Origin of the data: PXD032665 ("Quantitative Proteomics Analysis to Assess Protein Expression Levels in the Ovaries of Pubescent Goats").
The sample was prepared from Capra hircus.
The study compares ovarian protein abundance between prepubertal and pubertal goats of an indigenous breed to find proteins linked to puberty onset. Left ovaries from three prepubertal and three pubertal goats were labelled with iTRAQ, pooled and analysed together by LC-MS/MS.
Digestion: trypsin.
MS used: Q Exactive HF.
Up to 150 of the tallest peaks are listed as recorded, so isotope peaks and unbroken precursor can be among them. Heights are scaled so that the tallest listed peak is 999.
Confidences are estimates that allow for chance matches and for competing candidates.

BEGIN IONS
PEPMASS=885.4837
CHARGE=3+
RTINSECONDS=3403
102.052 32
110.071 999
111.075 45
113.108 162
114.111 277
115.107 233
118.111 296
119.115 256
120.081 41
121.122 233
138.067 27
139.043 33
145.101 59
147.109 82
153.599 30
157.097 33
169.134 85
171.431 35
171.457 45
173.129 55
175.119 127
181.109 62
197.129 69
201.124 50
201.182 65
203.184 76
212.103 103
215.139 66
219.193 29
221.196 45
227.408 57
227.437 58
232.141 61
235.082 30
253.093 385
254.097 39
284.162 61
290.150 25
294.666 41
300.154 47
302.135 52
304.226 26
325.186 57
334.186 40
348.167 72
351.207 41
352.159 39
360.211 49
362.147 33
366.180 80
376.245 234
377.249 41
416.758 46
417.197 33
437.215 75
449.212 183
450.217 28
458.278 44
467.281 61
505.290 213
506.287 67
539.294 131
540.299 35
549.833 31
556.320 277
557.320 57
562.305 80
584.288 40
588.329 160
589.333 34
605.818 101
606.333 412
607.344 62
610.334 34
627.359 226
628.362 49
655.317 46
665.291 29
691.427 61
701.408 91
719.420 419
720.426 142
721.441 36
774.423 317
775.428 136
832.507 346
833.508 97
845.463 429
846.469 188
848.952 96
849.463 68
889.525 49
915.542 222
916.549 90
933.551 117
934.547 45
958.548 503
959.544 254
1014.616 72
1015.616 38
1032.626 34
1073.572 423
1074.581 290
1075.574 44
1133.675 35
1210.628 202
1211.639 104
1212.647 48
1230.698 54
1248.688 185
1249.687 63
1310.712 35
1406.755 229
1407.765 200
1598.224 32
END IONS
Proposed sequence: [iTRAQ8plex]-AETLLTVTDPVHDIAFAPNLGR [secure]
Formula: C112[13C]7H192N31[15N]O36
Calculated mass: 2653.4382 Da
Precursor error: -3.4 ppm
Bonds covered: 18 of 21
Labelled peaks:
ion	m/z
y1 +R	175.119
y2 +G	232.141
y5 +PNL	556.320
y6 +A	627.359
y7 +F	774.423
y8 +A	845.463
y9 +I	958.548
y10 +D	1073.572
y11 +H	1210.628
y11++	605.818
y13 +PV	1406.755
b1 +[iTRAQ8plex]-A	376.245
b2 +E	505.290
b3 +T	606.333
b4 +L	719.420
b5 +L	832.507
b6 +T	933.551
b7 +V	1032.626
b8 +T	1133.675
b9 +D	1248.688
b13++	848.952
y5-NH3	539.294
y6-NH3	610.334
b3-H2O	588.329
b4-H2O	701.408
b6-H2O	915.542
b7-H2O	1014.616
b9-H2O	1230.698
a4	691.427
int PV-CO	169.134
int TV-CO	173.129
int PV	197.129
int TV	201.124
int PN	212.103
int TL	215.139
int HD	253.093
int AFA	290.150
int DIA	300.154
int PNL	325.186
int PVH	334.186
int VHD	352.159
int TVTD	417.197
int HDIA	437.215
int DPVH	449.212
immonium H	110.071
reporter ion	113.108
reporter ion	114.111
reporter ion	115.107
reporter ion	118.111
reporter ion	119.115
reporter ion	121.122
immonium H isotope	111.075
int HD isotope	254.097
b1 isotope	377.249
int DPVH isotope	450.217
y5-NH3 isotope	540.299
y5 isotope	557.320
b3-H2O isotope	589.333
y6 isotope	628.362
b4 isotope	720.426
y7 isotope	775.428
b5 isotope	833.508
y8 isotope	846.469
b6-H2O isotope	916.549
b6 isotope	934.547
y9 isotope	959.544
b7-H2O isotope	1015.616
y10 isotope	1074.581
y11 isotope	1211.639
y11 2nd isotope	1212.647
b9 isotope	1249.687
y13 isotope	1407.765